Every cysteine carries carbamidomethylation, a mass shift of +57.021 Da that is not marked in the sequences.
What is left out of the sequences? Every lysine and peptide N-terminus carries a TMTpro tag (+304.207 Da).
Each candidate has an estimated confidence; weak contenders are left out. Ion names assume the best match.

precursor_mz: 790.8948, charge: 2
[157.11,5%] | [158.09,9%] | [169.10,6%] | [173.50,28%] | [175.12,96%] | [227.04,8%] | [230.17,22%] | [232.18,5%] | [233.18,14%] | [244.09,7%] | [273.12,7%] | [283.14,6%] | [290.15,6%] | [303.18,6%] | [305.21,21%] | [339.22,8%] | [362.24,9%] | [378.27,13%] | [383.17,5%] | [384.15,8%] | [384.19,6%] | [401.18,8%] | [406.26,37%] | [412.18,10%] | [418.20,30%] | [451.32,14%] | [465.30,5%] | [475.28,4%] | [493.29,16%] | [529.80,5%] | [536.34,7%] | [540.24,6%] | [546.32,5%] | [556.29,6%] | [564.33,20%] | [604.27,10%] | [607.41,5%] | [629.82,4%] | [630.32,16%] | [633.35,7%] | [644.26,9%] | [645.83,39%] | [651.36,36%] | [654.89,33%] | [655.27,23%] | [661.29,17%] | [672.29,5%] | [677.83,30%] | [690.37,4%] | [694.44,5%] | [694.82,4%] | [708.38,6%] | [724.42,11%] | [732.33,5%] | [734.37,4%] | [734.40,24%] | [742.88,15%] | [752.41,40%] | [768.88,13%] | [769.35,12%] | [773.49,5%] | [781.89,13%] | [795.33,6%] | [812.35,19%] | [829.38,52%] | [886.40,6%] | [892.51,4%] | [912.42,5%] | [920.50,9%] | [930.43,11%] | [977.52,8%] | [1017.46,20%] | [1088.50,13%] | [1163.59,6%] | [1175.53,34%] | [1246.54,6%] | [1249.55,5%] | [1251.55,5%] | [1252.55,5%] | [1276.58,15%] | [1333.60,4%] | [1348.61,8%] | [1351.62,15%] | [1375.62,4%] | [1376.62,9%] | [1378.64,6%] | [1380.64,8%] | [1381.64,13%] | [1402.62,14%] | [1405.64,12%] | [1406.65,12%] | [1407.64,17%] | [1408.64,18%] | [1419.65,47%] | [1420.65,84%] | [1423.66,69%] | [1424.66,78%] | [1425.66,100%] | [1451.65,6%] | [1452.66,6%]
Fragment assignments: y1-H2O = 157.11; y1-NH3 = 158.09; y1 = 175.12; int(GGE) = 244.09; y2-NH3 = 273.12; int(PAGG) = 283.14; y2 = 290.15; cleaved tag = 305.21; a1 = 378.27; y3-NH3 = 401.18; b1 = 406.26; int(PAGGE) = 412.18; y3 = 418.20; a2 = 465.30; b2-H2O = 475.28; b2 = 493.29; a3 = 536.34; int(PAGGEQ) = 540.24; b3-H2O = 546.32; b3 = 564.33; y5 = 604.27; b4-H2O = 633.35; y6-NH3 = 644.26; b4 = 651.36; y6 = 661.29; a5 = 724.42; y7 = 732.33; b5-H2O = 734.40; b5 = 752.41; precursor-H2O++ = 781.89; y8-NH3 = 812.35; y8 = 829.38; a7 = 892.51; y9-H2O = 912.42; b7 = 920.50; y9 = 930.43; b8 = 977.52; y10 = 1017.46; y11 = 1088.50; b10 = 1163.59; y12 = 1175.53
Ranking:
- TSASTPAGGEQDR (prob. 0.99)
Mods: only the fixed ones
Formula: C57[13C]7H106N18[15N]2O26
Monoisotopic mass: 1579.7763 Da
Bond coverage: 11 of 12
Order not fixed by the main ion series: G9-E10

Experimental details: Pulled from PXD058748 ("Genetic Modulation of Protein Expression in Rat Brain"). Taxonomy: Rattus norvegicus. Recorded for this sample: material: whole brain. Protease used: trypsin. Instrument used: Orbitrap Fusion. Fragmentation used: HCD.